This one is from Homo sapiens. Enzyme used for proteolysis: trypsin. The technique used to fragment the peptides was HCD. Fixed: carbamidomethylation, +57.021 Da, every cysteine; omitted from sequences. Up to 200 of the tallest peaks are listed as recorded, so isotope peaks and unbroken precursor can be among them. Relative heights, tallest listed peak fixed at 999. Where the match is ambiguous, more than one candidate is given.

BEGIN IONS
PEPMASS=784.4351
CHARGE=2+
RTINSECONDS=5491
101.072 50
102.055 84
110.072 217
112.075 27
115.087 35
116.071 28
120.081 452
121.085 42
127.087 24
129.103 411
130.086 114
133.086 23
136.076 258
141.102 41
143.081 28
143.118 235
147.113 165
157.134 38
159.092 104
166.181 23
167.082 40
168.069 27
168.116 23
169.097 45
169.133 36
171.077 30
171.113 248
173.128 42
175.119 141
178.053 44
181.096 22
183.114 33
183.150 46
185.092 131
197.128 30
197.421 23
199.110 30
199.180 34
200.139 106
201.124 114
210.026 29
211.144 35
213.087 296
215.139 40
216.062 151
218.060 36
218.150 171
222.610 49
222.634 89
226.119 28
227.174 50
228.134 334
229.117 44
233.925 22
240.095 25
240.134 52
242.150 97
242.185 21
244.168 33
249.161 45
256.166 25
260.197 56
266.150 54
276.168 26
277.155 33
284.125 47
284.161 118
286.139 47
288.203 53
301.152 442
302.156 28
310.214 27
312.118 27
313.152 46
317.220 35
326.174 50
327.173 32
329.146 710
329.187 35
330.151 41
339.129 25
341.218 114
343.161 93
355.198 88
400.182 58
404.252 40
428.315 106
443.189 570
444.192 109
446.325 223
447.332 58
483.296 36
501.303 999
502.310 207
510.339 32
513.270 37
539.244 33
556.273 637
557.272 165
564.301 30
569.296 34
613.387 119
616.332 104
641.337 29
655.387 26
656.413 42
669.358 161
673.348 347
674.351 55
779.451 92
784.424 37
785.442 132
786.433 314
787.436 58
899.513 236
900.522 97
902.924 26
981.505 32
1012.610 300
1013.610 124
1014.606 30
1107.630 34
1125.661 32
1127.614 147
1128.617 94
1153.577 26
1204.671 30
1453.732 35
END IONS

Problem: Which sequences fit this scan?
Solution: (carb)-GDINILLIGDPSVAK
Confidence: secure

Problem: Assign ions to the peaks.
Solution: 501.303 y(5), 329.146 b(3), 556.273 b(5), 443.189 b(4), 301.152 a(3), 129.103 y(1)-H2O, 673.348 y(7), 228.134 int. IN, 786.433 y(8), 1012.610 y(10), 213.087 int. DP, 171.113 int. IG, 899.513 y(9), 143.118 int. IG-CO, 502.310 y(5) isotope, 218.150 y(2), 147.113 y(1), 557.272 b(5) isotope, 669.358 b(6), 216.062 b(2), 185.092 int. PS, 1013.610 y(10) isotope, 284.161 int. PSV, 341.218 int. INI, 130.086 y(1)-NH3, 201.124 y(2)-NH3, 444.192 b(4) isotope, 200.139 y(2)-H2O, 616.332 y(6), 900.522 y(9) isotope, 343.161 int. DIN, 355.198 int. PSVA, 787.436 y(8) isotope, 674.351 y(7) isotope, 266.150 int. PSV-H2O, 227.174 int. IL, 286.139 int. IGD, 229.117 int. DI, 330.151 b(3) isotope, 167.082 int. PS-H2O, 404.252 y(4), 483.296 y(5)-H2O, 317.220 y(3), 199.180 int. IL-CO, 539.244 b(5)-NH3, 1014.606 y(10) 2nd isotope, 302.156 a(3) isotope

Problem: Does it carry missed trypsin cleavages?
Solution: Count: 0.